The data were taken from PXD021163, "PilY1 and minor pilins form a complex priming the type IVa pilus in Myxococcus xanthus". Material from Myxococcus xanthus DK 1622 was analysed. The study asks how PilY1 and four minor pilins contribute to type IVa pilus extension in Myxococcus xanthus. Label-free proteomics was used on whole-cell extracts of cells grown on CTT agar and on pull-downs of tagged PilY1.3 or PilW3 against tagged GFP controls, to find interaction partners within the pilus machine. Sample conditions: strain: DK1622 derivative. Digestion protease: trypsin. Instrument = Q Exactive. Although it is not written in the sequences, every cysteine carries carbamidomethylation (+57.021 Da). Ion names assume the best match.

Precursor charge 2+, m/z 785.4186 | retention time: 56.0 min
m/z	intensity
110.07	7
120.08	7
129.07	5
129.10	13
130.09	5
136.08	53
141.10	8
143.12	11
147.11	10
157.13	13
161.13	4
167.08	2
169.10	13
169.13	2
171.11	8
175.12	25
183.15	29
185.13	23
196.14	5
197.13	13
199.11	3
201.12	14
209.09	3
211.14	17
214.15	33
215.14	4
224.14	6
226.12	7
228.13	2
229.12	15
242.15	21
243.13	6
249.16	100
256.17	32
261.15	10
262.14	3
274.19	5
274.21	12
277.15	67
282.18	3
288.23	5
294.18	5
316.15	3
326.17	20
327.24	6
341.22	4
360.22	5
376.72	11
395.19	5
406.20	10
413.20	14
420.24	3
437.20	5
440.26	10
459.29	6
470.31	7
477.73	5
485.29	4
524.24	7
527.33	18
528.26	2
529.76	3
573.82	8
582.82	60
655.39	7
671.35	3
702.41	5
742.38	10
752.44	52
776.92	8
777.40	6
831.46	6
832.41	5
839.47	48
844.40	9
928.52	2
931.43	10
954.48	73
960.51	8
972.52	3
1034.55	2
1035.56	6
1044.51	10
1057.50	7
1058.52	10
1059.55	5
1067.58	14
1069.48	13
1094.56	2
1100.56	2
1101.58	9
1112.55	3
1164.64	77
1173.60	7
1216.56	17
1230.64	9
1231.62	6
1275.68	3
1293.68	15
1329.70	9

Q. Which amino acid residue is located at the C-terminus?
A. R (arginine).

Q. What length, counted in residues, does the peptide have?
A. The peptide is 14 residues long.

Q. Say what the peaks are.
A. 249.16 [a2], 1164.64 [y11], 277.15 [b2], 582.82 [y11²⁺], 136.08 [immonium Y], 752.44 [y7], 839.47 [y8], 183.15 [PL-CO internal], 175.12 [y1], 326.17 [PLD internal], 527.33 [y5], 211.14 [PL internal], 1293.68 [y12], 229.12 [LD internal], 1067.58 [y10], 201.12 [LD-CO internal], 413.20 [PLDS internal], 197.13 [PV internal], 376.72 [y7²⁺], 406.20 [b3], 573.82 [y11-H2O²⁺], 655.39 [y6], 226.12 [PQ internal], 470.31 [y4], 243.13 [LE internal], 274.19 [y2], 215.14 [LE-CO internal], 1275.68 [y12-H2O], 420.24 [y8²⁺], 316.15 [LDS internal], 169.13 [PV-CO internal]

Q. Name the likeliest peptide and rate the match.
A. YLEPLDSPQGPVVR
Confidence: 99%

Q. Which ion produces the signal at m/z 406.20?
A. The peak at m/z 406.20 comes from b3, that is, the first 3 residues (YLE), charge 1+.

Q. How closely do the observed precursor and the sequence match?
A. Calculated m/z 785.4172 implies an error of +1.8 ppm.